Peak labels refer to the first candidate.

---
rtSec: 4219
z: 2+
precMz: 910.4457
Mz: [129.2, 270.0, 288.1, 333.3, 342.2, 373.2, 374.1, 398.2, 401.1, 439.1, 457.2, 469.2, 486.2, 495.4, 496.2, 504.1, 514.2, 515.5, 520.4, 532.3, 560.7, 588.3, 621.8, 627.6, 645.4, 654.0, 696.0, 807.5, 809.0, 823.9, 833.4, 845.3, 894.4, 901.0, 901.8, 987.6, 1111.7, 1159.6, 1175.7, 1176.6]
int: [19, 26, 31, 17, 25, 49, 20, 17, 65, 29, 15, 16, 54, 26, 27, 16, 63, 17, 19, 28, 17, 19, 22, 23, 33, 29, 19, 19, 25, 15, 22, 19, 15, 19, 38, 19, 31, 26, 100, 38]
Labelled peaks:
m/z 129.2: y(1)-H2O
m/z 270.0: b(3)-H2O
m/z 288.1: b(3)
m/z 333.3: y(3)
m/z 373.2: a(4)
m/z 401.1: b(4)
m/z 486.2: a(5)
m/z 495.4: y(9)-H2O²⁺
m/z 496.2: b(5)-H2O
m/z 504.1: y(9)²⁺
m/z 514.2: b(5)
m/z 588.3: y(11)²⁺
m/z 645.4: b(6)
m/z 654.0: y(12)²⁺
m/z 807.5: y(7)
m/z 894.4: y(8)
m/z 901.8: prec-H2O²⁺
m/z 1175.7: y(11)
m/z 1176.6: y(11) iso1
ID: ATDILMPALSPTM(ox)EEGK
P(correct): 0.99
Modifications: oxidation on M13; Calculated monoisotopic mass: 1818.8743 Da; Mass error: +1.4 ppm; Cleavages seen: 8 of 16; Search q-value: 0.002; Precursor neutral mass: 1818.877 Da; Order not fixed by the main ion series: A1-D3, P7-A8, P11-E14, E15-K17

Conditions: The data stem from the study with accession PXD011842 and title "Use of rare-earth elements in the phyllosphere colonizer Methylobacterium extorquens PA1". The sample comes from Methylorubrum extorquens PA1. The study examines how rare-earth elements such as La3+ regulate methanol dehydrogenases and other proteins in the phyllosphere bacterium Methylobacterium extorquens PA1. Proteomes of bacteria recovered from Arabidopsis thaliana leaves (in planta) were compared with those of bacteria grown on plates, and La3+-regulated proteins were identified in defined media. Sample details: strain: PA1; material: bacterial cells; setting: in planta (Arabidopsis thaliana phyllosphere). The protease here was trypsin. MS2 spectra: HCD, acquired on Orbitrap Fusion. Fragment tolerance: 0.5 m/z.